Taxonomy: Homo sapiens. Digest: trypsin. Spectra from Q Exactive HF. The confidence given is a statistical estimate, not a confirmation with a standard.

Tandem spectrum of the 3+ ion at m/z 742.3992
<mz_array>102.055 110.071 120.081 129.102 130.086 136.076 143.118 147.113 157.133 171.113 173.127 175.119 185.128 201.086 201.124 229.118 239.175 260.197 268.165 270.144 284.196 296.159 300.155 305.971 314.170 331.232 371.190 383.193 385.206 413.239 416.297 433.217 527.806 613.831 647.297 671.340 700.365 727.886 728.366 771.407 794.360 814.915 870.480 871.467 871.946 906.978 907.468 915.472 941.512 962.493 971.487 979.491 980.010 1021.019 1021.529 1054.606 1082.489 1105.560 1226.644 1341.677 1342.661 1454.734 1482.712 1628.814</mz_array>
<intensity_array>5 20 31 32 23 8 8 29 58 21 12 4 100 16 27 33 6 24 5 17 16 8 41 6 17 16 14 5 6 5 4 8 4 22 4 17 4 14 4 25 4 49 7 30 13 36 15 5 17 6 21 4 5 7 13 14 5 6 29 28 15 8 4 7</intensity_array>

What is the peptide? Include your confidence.
LAVEALSSLDGDLAGRYYALK (0.99)

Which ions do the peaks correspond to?
102.06 (imm. E) | 129.10 (y1-H2O) | 130.09 (y1-NH3) | 136.08 (imm. Y) | 143.12 (internal-AV-CO) | 147.11 (y1) | 157.13 (a2) | 171.11 (internal-AV) | 173.13 (internal-LS-CO) | 185.13 (b2) | 201.09 (internal-EA) | 201.12 (internal-LS) | 229.12 (internal-VE) | 260.20 (y2) | 284.20 (b3) | 296.16 (internal-EAL-H2O) | 300.16 (internal-AVE) | 314.17 (internal-EAL) | 331.23 (y3) | 371.19 (internal-AVEA) | 413.24 (b4) | 527.81 (y9 2+) | 613.83 (y11 2+) | 671.34 (y12 2+) | 727.89 (y13 2+) | 771.41 (y14 2+) | 814.92 (y15 2+) | 870.48 (y7) | 871.47 (y16 2+) | 906.98 (y17 2+) | 941.51 (y8) | 962.49 (y18-H2O 2+) | 971.49 (y18 2+) | 1021.02 (y19 2+) | 1021.53 (y19 2+ isotope) | 1054.61 (y9) | 1226.64 (y11) | 1341.68 (y12) | 1628.81 (y15)